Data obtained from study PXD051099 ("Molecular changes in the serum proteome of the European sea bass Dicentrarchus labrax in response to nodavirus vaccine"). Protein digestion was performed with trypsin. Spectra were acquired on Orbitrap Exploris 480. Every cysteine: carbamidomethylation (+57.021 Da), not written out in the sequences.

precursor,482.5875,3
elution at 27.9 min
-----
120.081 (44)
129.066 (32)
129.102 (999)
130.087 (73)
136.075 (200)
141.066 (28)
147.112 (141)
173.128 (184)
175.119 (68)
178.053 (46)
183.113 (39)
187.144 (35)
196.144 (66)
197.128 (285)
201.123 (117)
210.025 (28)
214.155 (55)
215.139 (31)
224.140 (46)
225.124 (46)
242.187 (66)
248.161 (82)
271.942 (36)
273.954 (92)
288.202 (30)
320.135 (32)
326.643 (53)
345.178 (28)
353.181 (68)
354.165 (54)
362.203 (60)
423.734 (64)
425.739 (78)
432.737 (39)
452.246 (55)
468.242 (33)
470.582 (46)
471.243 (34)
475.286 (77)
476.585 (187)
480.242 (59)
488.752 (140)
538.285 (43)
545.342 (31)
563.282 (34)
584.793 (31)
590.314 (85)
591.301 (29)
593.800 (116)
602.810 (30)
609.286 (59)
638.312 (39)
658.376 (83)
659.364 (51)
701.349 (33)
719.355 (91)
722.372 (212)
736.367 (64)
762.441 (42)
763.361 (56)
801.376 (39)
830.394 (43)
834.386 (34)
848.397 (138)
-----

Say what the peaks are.
147.112 = y1; 248.161 = y2; 362.203 = y3; 475.286 = y4; 590.314 = y5; 719.355 = y6; 848.397 = y7; 488.752 = y8^2; 538.285 = y9^2; 602.810 = y10^2; 129.102 = y1-H2O; 130.087 = y1-NH3; 345.178 = y3-NH3; 701.349 = y6-H2O; 830.394 = y7-H2O; 480.242 = y8-NH3^2; 593.800 = y10-H2O^2; 224.140 = b2-H2O; 225.124 = b2-NH3; 353.181 = b3-H2O; 354.165 = b3-NH3; 452.246 = b4-H2O; 214.155 = a2; 476.585 = precursor-H2O^3

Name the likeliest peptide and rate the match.
QLEVKQ(+0.98)EDLNTK, probability 0.99

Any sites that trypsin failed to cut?
1 in total, after K5.

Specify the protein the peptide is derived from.
B30.2/SPRY domain-containing protein (si:ch211-14a17.10, A0A8P4GA14), residues 790 to 801.